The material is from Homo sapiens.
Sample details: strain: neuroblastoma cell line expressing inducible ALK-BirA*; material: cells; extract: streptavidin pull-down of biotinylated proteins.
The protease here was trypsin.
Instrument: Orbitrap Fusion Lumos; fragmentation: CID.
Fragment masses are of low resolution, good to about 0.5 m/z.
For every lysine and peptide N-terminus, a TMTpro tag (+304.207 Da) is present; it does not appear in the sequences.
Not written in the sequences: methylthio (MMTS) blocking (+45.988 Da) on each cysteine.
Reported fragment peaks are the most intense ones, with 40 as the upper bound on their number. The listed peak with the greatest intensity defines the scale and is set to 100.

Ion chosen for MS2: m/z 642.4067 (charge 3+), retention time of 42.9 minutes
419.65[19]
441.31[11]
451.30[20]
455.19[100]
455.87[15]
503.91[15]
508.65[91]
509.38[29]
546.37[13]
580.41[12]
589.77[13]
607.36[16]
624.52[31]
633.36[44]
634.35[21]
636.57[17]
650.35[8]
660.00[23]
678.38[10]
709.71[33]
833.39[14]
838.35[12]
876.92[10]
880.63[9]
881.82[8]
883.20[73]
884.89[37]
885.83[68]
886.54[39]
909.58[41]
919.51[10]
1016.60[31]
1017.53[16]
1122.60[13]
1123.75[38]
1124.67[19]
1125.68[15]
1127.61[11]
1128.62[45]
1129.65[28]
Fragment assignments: y1 (451.30), y3 (607.36), y4 (678.38), y7 (919.51), y8 (1016.60), y8^2 (508.65), b3 (909.58), b3^2 (455.19), b4^2 (503.91), b7^2 (624.52), b8^2 (660.00), b9^2 (709.71), precursor-18^3 (636.57), y8 M+1 (1017.53)
Potential peptides:
1. KTAPPGSAVGK [firm, 99%]
Modified residues: only the fixed ones; Theoretical neutral mass: 1924.1927 Da; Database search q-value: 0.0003; Neutral mass: 1924.198 Da; Order taken from the database: K1-A3, P5-S7